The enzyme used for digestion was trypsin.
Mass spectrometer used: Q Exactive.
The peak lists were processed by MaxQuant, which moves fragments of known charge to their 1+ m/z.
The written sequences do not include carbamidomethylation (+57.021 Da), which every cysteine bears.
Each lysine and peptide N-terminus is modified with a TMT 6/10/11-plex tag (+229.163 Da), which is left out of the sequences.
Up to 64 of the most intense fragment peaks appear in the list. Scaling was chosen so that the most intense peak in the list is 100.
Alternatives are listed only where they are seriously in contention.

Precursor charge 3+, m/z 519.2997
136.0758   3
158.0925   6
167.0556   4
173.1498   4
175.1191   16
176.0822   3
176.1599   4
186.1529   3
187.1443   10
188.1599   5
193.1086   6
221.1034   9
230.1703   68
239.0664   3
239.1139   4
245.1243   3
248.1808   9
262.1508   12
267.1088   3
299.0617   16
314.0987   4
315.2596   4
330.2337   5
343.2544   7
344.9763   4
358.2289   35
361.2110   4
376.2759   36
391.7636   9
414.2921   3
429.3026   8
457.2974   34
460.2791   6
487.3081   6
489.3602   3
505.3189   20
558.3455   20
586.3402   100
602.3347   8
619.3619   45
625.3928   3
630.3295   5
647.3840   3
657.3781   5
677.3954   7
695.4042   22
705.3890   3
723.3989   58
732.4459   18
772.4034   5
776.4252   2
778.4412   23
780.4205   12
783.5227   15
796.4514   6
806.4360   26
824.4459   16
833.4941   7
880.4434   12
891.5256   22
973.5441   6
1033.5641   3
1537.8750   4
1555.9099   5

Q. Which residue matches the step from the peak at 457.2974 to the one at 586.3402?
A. The step is 129.0428; glutamate (E) has residue mass 129.0426 and matches it.

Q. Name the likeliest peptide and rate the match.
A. QVEHTLNEK (0.99)

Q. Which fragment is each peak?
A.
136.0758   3 ?
158.0925   6 ?
167.0556   4 ?
173.1498   4 ?
175.1191   16 ?
176.0822   3 ?
176.1599   4 ?
186.1529   3 ?
187.1443   10 ?
188.1599   5 ?
193.1086   6 ?
221.1034   9 int. HT-H2O
230.1703   68 tag ion
239.0664   3 ?
239.1139   4 int. HT
245.1243   3 ?
248.1808   9 ?
262.1508   12 ?
267.1088   3 int. EH
299.0617   16 ?
314.0987   4 ?
315.2596   4 ?
330.2337   5 a1+
343.2544   7 ?
344.9763   4 ?
358.2289   35 b1+
361.2110   4 ?
376.2759   36 y1+
391.7636   9 ?
414.2921   3 ?
429.3026   8 a2+
457.2974   34 b2+
460.2791   6 ?
487.3081   6 y2-H2O+
489.3602   3 ?
505.3189   20 y2+
558.3455   20 a3+
586.3402   100 b3+
602.3347   8 y3-NH3+
619.3619   45 y3+
625.3928   3 ?
630.3295   5 ?
647.3840   3 ?
657.3781   5 ?
677.3954   7 ?
695.4042   22 a4+
705.3890   3 b4-H2O+
723.3989   58 b4+
732.4459   18 y4+
772.4034   5 ?
776.4252   2 ?
778.4412   23 parent++
780.4205   12 ?
783.5227   15 ?
796.4514   6 a5+
806.4360   26 b5-H2O+
824.4459   16 b5+
833.4941   7 y5+
880.4434   12 ?
891.5256   22 ?
973.5441   6 ?
1033.5641   3 b7-H2O+
1537.8750   4 ?
1555.9099   5 ?

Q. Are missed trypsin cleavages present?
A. Missed sites: 0.

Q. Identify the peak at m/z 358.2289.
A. What appears at m/z 358.2289 is b1+, namely the first residue (Q), charge 1+.

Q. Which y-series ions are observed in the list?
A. y1, y2, y3, y4 and y5.

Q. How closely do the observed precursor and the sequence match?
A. theoretical_mz=519.2997; error=+0.1 ppm.